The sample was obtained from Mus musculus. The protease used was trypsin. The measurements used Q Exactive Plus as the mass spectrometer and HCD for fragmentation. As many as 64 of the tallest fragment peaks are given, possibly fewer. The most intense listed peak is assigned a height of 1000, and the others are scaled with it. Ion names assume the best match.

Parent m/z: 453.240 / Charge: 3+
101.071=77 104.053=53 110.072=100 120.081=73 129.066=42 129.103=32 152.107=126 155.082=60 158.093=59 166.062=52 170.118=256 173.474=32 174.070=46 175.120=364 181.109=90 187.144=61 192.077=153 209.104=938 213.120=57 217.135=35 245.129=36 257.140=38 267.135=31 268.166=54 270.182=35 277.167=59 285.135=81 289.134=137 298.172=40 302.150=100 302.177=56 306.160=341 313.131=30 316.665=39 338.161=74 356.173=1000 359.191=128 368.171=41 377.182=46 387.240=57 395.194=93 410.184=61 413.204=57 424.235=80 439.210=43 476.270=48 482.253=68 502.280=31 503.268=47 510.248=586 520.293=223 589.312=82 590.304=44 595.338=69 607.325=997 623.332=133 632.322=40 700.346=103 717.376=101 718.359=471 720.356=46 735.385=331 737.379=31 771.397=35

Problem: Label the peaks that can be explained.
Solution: 175.12 y1, 306.16 y2, 520.29 y3, 607.33 y4, 735.39 y5, 209.10 b2, 356.17 b3, 510.25 b5, 623.33 b6, 158.09 y1-NH3, 289.13 y2-NH3, 502.28 y3-H2O, 503.27 y3-NH3, 589.31 y4-H2O, 590.30 y4-NH3, 717.38 y5-H2O, 718.36 y5-NH3, 359.19 y5-H2O²⁺, 338.16 b3-H2O, 181.11 a2, 482.25 a5, 595.34 a6, 155.08 internal-PG, 217.14 internal-FP-CO, 245.13 internal-FP, 257.14 internal-HF-CO, 268.17 internal-PGL, 285.14 internal-HF, 302.15 internal-FPG, 439.21 internal-HFPG, 101.07 immonium Q, 104.05 immonium M, 110.07 immonium H, 120.08 immonium F

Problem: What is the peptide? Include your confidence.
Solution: AHFPGLQSK[+86.0368]MR
Conf.: probable, 90%
Alternatives: none

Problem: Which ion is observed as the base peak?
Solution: The ion at m/z 356.173 is b3, corresponding to the first 3 residues (AHF), charge 1+.